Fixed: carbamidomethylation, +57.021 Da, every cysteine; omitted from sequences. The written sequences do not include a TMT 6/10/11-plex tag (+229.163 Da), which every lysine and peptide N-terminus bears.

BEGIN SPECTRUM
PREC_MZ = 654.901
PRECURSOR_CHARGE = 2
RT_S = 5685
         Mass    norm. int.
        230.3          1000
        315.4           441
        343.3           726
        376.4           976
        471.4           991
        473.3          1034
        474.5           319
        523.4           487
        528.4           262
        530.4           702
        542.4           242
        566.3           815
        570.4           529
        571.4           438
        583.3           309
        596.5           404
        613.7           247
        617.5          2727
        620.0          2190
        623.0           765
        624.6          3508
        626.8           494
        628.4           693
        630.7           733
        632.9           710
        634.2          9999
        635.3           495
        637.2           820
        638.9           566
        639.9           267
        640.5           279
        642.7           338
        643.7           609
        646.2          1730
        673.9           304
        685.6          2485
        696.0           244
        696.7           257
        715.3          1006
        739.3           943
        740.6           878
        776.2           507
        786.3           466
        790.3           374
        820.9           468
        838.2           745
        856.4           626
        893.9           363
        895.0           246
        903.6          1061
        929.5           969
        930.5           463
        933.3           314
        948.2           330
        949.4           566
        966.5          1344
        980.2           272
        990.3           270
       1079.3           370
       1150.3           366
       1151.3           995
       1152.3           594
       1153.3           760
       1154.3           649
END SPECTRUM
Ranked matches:
1. IQVDTFK | 0.99
Monoisotopic mass: 1307.7855 Da
Intensity explained: 26%
Cleavages seen: 6 of 6
Species: Homo sapiens
Precursor neutral mass: 1307.787 Da
Order not shown by the fragments: none
Peak annotations:
315.4,a1
343.3,b1
376.4,y1
471.4,b2
523.4,y2
542.4,a3
570.4,b3
624.6,y3
646.2,p-H2O(2+)
685.6,b4
739.3,y4
966.5,y6

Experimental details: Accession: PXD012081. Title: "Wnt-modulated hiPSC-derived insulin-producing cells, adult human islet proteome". The origin of the sample is Homo sapiens. Protein cleavage by trypsin. Acquired on Orbitrap Fusion with CID. Fragment m/z values are accurate only to about 0.5.